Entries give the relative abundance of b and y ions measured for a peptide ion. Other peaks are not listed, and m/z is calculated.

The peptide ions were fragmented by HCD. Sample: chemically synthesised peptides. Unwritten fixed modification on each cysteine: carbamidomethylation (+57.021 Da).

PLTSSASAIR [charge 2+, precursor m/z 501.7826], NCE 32
(175.119 160) [y1] / (211.144 300) [b2] / (288.203 1000) [y2] / (302.674 410) [y6++] / (312.192 90) [b3]
(346.190 180) [y7++] / (359.240 40) [y3] / (399.224 100) [b4] / (446.272 50) [y4] / (486.256 210) [b5]
(517.309 130) [y5] / (557.293 210) [b6] / (604.341 160) [y6] / (691.373 320) [y7] / (792.421 1000) [y8]
(905.505 250) [y9]

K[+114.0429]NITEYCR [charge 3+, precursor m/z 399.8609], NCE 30
(175.119 280) [y1] / (249.610 80) [y3++] / (335.150 270) [y2] / (357.188 340) [b2] / (470.272 320) [b3]
(498.213 980) [y3] / (571.320 40) [b4] / (627.255 1000) [y4] / (728.303 760) [y5] / (841.387 30) [y6]

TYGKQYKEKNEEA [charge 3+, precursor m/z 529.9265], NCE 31
(265.118 150) [b2] / (322.140 20) [b3] / (424.211 20) [y7++] / (462.183 10) [y4] / (499.751 10) [b8++]
(569.772 30) [y9++] / (578.293 20) [b5] / (590.278 40) [y5] / (620.820 30) [b10++] / (633.820 40) [y10++]
(662.331 1000) [y11++] / (685.341 90) [b11++] / (719.321 70) [y6] / (741.357 40) [b6] / (743.862 230) [y12++]
(749.862 90) [b12++] / (847.416 40) [y7] / (1010.479 50) [y8] / (1138.537 20) [y9]

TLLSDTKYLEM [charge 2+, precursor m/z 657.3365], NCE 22
(150.058 290) [y1] / (215.139 900) [b2] / (279.101 170) [y2] / (328.223 290) [b3] / (392.185 30) [y3]
(415.255 80) [b4] / (461.748 10) [b8++] / (518.290 40) [b9++] / (530.282 50) [b5] / (550.271 260) [y9++]
(555.248 30) [y4] / (582.811 260) [b10++] / (606.813 20) [y10++] / (631.330 40) [b6] / (683.343 50) [y5]
(759.425 30) [b7] / (784.391 120) [y6] / (899.418 220) [y7] / (922.488 130) [b8] / (986.450 800) [y8]
(1035.572 430) [b9] / (1099.534 1000) [y9] / (1164.615 380) [b10]

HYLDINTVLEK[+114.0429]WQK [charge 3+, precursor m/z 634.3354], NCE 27
(147.113 120) [y1] / (275.171 60) [y2] / (301.130 80) [b2] / (321.666 20) [b5++] / (378.687 60) [b6++]
(414.214 30) [b3] / (416.719 30) [y5++] / (429.211 310) [b7++] / (461.251 140) [y3] / (473.261 190) [y6++]
(478.745 60) [b8++] / (522.795 40) [y7++] / (529.241 180) [b4] / (535.287 20) [b9++] / (573.319 30) [y8++]
(630.341 10) [y9++] / (642.325 220) [b5] / (703.389 230) [y4] / (720.878 20) [b11++] / (756.367 330) [b6]
(800.938 20) [y12++] / (813.917 20) [b12++] / (832.431 480) [y5] / (857.415 430) [b7] / (877.947 30) [b13++]
(882.470 20) [y13++] / (945.515 1000) [y6] / (956.484 230) [b8] / (1044.584 140) [y7] / (1069.568 60) [b9]
(1145.631 50) [y8] / (1198.610 60) [b10]

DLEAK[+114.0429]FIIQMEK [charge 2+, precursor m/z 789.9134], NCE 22
(147.113 380) [y1] / (229.118 340) [b2] / (358.161 380) [b3] / (407.196 290) [y3] / (535.254 410) [y4]
(611.337 630) [y9++] / (648.339 420) [y5] / (671.336 470) [b5] / (675.858 630) [y10++] / (732.400 520) [y11++]
(818.404 340) [b6] / (908.491 1000) [y7] / (1044.572 560) [b8] / (1150.629 360) [y8] / (1172.631 290) [b9]

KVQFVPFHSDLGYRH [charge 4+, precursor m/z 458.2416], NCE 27
(156.077 90) [y1] / (228.171 10) [b2] / (266.635 30) [y4++] / (301.687 20) [b5++] / (312.178 20) [y2]
(323.177 130) [y5++] / (328.826 60) [y8+++] / (356.229 80) [b3] / (410.200 280) [y10+++] / (424.206 100) [y7++]
(475.241 30) [y3] / (492.277 10) [b8++] / (492.736 340) [y8++] / (503.298 420) [b4] / (532.263 120) [y4]
(534.932 10) [y13+++] / (558.963 30) [b14+++] / (566.270 130) [y9++] / (567.955 20) [y14+++] / (593.306 120) [b10++]
(602.366 150) [b5] / (614.797 1000) [y10++] / (645.347 50) [y5] / (664.331 40) [y11++] / (678.359 10) [b12++]
(737.865 50) [y12++] / (760.374 30) [y6] / (846.487 30) [b7] / (847.406 110) [y7] / (984.465 30) [y8]
(1131.533 10) [y9]

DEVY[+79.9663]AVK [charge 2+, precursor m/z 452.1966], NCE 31
(147.113 270) [y1] / (245.077 610) [b2] / (246.181 170) [y2] / (317.218 190) [y3] / (330.162 70) [y5++]
(344.145 30) [b3] / (560.248 1000) [y4] / (587.175 20) [b4] / (659.316 920) [y5] / (788.359 10) [y6]

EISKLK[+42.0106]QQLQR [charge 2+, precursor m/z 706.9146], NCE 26
(175.119 270) [y1] / (243.134 50) [b2] / (303.178 210) [y2] / (330.166 50) [b3] / (416.262 80) [y3]
(458.261 80) [b4] / (542.335 370) [y8++] / (544.320 290) [y4] / (571.345 160) [b5] / (585.851 1000) [y9++]
(642.393 230) [y10++] / (672.379 570) [y5] / (741.451 170) [b6] / (842.484 810) [y6] / (955.568 780) [y7]
(1170.695 350) [y9]